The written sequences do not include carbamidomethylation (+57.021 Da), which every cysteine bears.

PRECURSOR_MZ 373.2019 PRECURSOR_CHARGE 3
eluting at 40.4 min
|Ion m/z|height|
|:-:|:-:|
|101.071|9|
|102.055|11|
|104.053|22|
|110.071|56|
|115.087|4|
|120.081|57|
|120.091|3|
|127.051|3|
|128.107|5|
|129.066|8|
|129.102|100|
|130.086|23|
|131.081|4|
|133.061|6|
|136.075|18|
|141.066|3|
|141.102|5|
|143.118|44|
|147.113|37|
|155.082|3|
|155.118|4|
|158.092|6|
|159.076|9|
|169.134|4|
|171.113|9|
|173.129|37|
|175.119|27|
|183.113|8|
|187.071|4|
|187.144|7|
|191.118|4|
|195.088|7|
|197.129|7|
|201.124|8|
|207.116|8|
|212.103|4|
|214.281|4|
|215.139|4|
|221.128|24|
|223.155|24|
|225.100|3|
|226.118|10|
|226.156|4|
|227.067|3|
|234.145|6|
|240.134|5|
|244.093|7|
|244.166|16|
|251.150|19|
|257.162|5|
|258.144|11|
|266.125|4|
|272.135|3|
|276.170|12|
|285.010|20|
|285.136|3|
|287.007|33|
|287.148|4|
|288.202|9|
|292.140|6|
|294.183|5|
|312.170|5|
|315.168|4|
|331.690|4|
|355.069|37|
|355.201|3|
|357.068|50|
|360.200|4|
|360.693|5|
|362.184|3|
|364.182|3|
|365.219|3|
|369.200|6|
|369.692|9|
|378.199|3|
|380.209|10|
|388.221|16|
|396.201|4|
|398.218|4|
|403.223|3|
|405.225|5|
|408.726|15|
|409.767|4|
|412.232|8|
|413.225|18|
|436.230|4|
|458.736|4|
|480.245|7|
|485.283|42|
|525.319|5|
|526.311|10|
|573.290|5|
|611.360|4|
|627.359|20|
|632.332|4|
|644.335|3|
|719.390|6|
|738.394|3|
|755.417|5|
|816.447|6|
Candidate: GIMPGHIHQK
P(correct): 95%
Molecular formula: C49H80N16O12S | Precursor mass error: -2.1 ppm | Backbone bonds with an ion: 7 of 9 | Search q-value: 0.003 | Specificity: one end was not made by the enzyme | Stretches of unproven order: G1-I2, H8-Q9
Assignments:
147.113: y(1) +K
412.232: y(3) +HQ
525.319: y(4) +I
331.690: y(5)++ +H
719.390: y(6) +G
360.200: y(6)++
816.447: y(7) +P
408.726: y(7)++
171.113: b(2) +GI
129.102: y(1)-H2O
130.086: y(1)-NH3
257.162: y(2)-H2O
258.144: y(2)-NH3
143.118: a(2)
292.140: int(PGH)
405.225: int(PGHI)
101.071: Q immonium
104.053: M immonium
110.071: H immonium

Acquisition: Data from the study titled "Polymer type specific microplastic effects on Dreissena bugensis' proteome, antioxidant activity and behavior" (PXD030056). Sampled organism(s): Dreissena rostriformis bugensis. Conditions of this sample: material: digestive gland. Proteins were digested with trypsin. Data were collected on Q Exactive HF-X.